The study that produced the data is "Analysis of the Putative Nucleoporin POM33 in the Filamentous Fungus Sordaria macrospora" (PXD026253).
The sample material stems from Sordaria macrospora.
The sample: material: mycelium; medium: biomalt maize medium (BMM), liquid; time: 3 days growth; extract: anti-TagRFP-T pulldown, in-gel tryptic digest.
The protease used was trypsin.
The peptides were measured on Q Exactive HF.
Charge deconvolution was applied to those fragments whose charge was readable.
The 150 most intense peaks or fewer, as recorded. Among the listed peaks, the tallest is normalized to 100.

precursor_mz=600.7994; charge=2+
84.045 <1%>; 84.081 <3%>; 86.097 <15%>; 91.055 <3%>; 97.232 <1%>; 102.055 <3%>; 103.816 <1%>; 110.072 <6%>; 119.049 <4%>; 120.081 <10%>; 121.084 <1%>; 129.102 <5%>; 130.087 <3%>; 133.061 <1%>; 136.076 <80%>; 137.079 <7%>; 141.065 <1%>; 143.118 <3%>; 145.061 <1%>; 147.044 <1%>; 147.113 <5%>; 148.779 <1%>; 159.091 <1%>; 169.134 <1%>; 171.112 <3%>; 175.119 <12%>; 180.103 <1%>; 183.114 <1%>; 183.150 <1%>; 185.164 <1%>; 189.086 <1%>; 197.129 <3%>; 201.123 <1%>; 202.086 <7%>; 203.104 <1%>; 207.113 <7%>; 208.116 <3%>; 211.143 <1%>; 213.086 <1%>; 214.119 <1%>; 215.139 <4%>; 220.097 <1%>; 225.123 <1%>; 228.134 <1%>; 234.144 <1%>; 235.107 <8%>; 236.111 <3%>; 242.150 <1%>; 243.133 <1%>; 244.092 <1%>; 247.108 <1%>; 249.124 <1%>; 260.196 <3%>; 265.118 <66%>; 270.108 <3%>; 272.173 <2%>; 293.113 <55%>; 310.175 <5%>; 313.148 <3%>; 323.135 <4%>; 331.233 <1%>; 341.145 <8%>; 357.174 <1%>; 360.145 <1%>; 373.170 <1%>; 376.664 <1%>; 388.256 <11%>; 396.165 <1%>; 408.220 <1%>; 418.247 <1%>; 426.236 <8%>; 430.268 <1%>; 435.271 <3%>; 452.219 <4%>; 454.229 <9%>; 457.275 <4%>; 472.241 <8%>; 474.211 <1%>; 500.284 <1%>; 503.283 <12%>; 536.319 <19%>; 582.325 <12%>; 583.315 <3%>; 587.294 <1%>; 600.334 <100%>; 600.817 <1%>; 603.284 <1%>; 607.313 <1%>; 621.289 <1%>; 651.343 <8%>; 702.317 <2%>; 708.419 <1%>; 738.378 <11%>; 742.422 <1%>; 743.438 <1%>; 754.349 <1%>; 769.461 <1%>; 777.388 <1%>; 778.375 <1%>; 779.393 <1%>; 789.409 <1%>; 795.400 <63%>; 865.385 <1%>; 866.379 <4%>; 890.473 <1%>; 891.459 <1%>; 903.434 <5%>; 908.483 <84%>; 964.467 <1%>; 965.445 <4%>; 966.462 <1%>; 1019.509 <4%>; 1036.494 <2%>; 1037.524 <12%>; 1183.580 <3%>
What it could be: {"YELGSDTFIR": "very high, 99%"}
Calculated mass: 1199.5823 Da
Precursor error: +1.7 ppm
Source protein: PCI domain-containing protein (SMACR_02340, A0A8S8ZYV4)
Residues: 312-321
Species: Sordaria macrospora
Precursor neutral mass: 1199.584 Da
Explained peaks: 84.045 imm. E-H2O, 86.097 imm. L/I, 102.055 imm. E, 120.081 imm. F, 121.084 imm. F M+1, 136.076 imm. Y, 137.079 imm. Y M+1, 143.118 internal LG-CO, 145.061 internal GS, 171.112 internal LG, 175.119 y(1), 215.139 internal EL-CO, 225.123 internal EL-H2O, 243.133 internal EL, 249.124 internal TF, 265.118 a(2), 293.113 b(2), 373.170 internal LGSD, 418.247 y(3)-NH3, 435.271 y(3), 536.319 y(4), 651.343 y(5), 738.378 y(6), 777.388 y(7)-H2O, 778.375 y(7)-NH3, 795.400 y(7), 890.473 y(8)-H2O, 891.459 y(8)-NH3, 908.483 y(8), 1019.509 y(9)-H2O, 1037.524 y(9)